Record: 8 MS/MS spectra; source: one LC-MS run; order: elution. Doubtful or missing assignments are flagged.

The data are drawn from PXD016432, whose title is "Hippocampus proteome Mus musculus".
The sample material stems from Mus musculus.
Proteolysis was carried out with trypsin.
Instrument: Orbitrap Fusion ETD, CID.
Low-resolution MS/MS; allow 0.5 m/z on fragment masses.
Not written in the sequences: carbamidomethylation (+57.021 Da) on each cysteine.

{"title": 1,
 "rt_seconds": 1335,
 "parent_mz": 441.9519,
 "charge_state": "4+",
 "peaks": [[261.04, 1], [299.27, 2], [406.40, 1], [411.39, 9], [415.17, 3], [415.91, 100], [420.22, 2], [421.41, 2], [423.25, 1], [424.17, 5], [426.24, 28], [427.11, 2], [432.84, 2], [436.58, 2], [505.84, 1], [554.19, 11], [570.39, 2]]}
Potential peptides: unknown

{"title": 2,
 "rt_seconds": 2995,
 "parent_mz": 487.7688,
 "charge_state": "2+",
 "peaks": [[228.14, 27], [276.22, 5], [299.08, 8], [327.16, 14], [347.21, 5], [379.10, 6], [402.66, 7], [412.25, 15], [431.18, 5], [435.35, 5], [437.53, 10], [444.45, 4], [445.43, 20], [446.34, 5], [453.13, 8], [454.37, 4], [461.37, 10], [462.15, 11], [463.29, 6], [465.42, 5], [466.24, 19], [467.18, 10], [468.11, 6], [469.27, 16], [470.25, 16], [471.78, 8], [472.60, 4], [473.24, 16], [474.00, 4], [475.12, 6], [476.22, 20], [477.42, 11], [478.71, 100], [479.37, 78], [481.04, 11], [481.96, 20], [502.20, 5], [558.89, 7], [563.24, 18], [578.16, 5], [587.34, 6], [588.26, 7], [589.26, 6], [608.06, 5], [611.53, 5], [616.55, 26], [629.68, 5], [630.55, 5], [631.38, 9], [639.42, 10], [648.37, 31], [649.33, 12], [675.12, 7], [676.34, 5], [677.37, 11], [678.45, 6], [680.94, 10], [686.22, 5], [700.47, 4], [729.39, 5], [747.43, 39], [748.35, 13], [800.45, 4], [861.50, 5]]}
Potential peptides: no peptide assigned

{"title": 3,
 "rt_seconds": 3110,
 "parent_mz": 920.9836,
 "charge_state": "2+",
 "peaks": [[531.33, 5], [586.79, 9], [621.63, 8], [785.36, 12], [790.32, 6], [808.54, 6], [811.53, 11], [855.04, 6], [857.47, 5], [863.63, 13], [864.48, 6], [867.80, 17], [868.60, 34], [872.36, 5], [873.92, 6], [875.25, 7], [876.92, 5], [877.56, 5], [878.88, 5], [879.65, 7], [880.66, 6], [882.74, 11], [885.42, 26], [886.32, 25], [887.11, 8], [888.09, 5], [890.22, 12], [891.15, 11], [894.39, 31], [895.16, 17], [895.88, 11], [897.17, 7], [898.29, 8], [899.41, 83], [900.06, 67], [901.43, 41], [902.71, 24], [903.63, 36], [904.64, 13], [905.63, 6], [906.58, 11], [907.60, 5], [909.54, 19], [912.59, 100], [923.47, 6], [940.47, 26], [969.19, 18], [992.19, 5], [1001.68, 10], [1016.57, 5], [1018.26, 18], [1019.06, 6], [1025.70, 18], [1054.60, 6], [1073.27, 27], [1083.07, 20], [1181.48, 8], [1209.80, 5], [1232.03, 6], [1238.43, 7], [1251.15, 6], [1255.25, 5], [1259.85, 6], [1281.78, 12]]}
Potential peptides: no reliable match

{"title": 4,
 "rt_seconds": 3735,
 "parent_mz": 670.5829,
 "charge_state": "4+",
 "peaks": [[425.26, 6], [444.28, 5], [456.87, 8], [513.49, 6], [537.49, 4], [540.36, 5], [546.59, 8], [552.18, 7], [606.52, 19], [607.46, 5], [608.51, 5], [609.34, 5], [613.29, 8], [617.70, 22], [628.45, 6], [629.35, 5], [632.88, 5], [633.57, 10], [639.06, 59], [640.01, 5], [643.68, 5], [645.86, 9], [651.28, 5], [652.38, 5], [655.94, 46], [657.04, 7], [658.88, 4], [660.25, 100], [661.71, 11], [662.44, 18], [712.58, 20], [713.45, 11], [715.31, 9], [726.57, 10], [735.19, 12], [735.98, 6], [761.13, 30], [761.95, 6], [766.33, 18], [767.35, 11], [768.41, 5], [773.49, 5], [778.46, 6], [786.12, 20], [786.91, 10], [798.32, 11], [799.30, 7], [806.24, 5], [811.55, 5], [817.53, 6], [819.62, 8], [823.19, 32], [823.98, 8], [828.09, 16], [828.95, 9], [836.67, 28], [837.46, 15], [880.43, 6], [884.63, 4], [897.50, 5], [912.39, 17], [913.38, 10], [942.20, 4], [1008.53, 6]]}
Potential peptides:
1) (+43.01)-GIWHNDNKTFLVWINEEDHLR (moderate)
Matched peaks:
* 639.06 = y15+++
* 655.94 = y10++
* 823.19 = y19+++
* 836.67 = y13++
* 786.12 = y12++
* 712.58 = y11++
* 606.52 = y9++
* 766.33 = b6
* 912.39 = y7
* 828.09 = b13++
* 735.19 = b12++
* 767.35 = b6 13C
* 798.32 = y6
* 913.38 = y7 13C
* 715.31 = y17+++
* 456.87 = y7++
* 880.43 = b7
* 425.26 = y3
* 540.36 = y4
* 884.63 = b14++

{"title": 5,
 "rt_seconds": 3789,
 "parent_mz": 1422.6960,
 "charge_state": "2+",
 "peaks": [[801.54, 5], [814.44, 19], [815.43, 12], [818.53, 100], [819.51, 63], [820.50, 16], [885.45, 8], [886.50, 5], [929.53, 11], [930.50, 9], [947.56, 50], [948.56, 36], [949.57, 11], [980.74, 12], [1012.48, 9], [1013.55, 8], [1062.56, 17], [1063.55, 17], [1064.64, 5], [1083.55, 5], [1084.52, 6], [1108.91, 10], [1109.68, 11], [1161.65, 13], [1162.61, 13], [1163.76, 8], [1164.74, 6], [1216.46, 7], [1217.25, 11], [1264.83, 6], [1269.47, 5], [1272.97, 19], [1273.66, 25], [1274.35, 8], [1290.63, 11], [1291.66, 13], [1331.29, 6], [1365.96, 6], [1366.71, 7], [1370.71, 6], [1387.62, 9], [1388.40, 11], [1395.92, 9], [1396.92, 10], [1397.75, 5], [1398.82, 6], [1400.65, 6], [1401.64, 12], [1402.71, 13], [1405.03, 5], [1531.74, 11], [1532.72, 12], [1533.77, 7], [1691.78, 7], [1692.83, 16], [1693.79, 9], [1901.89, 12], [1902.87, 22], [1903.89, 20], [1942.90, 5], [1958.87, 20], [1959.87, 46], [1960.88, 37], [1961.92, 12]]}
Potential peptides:
1) (+43.01)-AADISQWAGPLCLQEVDEPPQHALR (moderate)
Matched peaks:
* 818.53 = y7
* 819.51 = y7 13C
* 947.56 = y8
* 948.56 = y8 13C
* 1273.66 = y11-NH3
* 1958.87 = y17
* 1272.97 = y22++
* 1062.56 = y9
* 1161.65 = y10
* 1402.71 = y12-NH3 13C
* 1901.89 = y16
* 1532.72 = y13 13C
* 1401.64 = y12-NH3
* 815.43 = b7
* 1290.63 = y11
* 1531.74 = y13
* 929.53 = y8-H2O
* 1108.91 = y19++
* 1012.48 = a10
* 1691.78 = y14
* 1398.82 = a13
* 1400.65 = y12-H2O
* 1365.96 = y24++
* 801.54 = y7-NH3

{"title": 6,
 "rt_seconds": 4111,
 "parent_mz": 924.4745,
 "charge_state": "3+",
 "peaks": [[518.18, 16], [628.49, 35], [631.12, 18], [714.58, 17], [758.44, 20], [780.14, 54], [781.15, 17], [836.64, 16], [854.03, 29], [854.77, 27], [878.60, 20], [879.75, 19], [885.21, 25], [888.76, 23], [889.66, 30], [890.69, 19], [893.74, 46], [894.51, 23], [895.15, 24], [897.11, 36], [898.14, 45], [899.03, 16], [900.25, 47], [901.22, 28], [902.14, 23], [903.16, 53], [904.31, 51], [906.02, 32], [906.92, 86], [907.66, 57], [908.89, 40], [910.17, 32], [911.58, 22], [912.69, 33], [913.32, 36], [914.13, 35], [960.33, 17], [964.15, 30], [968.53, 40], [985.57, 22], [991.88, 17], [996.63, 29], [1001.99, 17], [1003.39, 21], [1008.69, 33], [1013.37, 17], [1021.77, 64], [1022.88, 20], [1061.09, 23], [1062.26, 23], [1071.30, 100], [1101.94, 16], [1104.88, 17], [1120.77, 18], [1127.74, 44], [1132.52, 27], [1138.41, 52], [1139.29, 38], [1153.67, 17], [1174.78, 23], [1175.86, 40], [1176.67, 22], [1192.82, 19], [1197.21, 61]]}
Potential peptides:
1) (+43.01)-GGCEAIVDTGTSLLVGPVEEVKELQK (very low)
Matched peaks:
* 1071.30 = y20++
* 1021.77 = y19++
* 1127.74 = y21++
* 913.32 = y17++
* 964.15 = y18++
* 985.57 = y8-NH3 or b10-H2O
* 1003.39 = b10
* 1192.82 = b23++
* 631.12 = b6
* 714.58 = y20+++
* 518.18 = b5

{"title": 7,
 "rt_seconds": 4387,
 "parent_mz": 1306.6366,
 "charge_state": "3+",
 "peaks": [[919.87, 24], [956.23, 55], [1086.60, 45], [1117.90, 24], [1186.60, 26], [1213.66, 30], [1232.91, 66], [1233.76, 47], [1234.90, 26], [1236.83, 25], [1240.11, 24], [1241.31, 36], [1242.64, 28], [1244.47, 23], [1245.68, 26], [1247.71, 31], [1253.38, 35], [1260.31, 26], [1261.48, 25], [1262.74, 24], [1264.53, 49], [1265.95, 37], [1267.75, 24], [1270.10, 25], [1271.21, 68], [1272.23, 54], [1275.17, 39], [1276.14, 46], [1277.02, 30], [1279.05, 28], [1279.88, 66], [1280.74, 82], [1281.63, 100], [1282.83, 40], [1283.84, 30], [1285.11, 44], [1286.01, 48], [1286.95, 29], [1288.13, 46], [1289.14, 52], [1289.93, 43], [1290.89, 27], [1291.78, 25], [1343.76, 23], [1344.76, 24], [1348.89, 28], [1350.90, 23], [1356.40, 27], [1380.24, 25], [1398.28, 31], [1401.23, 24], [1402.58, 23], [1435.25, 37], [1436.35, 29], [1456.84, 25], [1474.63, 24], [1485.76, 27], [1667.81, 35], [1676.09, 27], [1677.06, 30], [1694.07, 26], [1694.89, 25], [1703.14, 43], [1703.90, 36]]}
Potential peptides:
1) YLATYSN(+0.98)TDSHISFWQMNTSLLGSIGMLNSAPQLR (low)
2) YLATYSNTDSHISFWQMN(+0.98)TSLLGSIGMLNSAPQLR (very low)
3) YLATYSNTDSHISFWQ(+0.98)MNTSLLGSIGMLNSAPQLR (very low)
Matched peaks (best match):
* 1232.91 = y22++
* 1276.14 = y23++
* 1288.13 = b22++
* 1086.60 = y10
* 1703.14 = b31++
* 1667.81 = b30++
* 1279.05 = b22-H2O++
* 1456.84 = y14
* 1344.76 = y13 13C
* 1401.23 = y25++
* 1343.76 = y13

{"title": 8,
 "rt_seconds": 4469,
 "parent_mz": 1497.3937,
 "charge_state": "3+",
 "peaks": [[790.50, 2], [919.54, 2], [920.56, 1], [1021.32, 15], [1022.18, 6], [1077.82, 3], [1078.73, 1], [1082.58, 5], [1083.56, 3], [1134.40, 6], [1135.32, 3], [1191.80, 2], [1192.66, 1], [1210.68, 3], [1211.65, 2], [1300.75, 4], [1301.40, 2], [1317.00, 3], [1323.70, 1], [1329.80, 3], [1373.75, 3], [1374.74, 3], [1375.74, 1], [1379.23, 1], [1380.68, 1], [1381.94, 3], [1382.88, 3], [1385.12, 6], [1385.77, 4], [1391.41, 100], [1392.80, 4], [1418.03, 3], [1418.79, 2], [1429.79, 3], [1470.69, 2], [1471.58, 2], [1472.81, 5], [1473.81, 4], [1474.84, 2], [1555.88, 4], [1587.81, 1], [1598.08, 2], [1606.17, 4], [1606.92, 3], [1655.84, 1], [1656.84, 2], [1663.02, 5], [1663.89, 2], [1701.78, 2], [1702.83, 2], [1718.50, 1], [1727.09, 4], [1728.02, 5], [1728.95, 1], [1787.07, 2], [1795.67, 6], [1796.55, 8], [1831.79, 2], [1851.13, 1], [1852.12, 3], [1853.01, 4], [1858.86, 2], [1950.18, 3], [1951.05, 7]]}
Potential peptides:
1) GFDPSSPVLHELTFQAMSYDLLPIEN(+0.98)DVYKYETSGIGEAR (low)
2) GFDPSSPVLHELTFQAMSYDLLPIENDVYKYETSGIGEAR via the M+1 peak (very low)
3) GFDPSSPVLHELTFQ(+0.98)AMSYDLLPIENDVYKYETSGIGEAR (very low)
Matched peaks (best match):
* 1391.41 = y37+++
* 1021.32 = y18++
* 1472.81 = y13
* 1663.02 = y29++
* 1082.58 = y10
* 1473.81 = y13 13C
* 1555.88 = y27++
* 1373.75 = y12
* 1210.68 = y11
* 1083.56 = y10 13C
* 1374.74 = y12 13C
* 1382.88 = y24++
* 790.50 = y8
* 1211.65 = y11 13C
* 1655.84 = b15